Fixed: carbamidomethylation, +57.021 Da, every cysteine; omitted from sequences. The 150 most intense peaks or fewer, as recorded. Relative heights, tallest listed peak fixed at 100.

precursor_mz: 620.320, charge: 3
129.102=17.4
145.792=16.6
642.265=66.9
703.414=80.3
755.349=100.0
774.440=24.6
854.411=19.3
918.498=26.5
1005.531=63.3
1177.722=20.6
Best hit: TM[+15.9949]GHAGAIVSGSAGTAQAKK (high, 90%)
Bond coverage: 6 of 19 | Order not fixed by the main ion series: T1-A7, G11-S12, G14-K20
Assignments: y7 (703.414) | y8 (774.440) | y10 (918.498) | y11 (1005.531) | b7 (642.265) | b8 (755.349) | b9 (854.411) | y1-18 (129.102)

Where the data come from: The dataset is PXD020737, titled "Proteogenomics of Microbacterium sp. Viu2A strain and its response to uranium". Taxon: Microbacterium sp. Recorded for this sample: strain: Viu2A. Peptides were generated by digestion with trypsin. Data acquired on Q Exactive HF.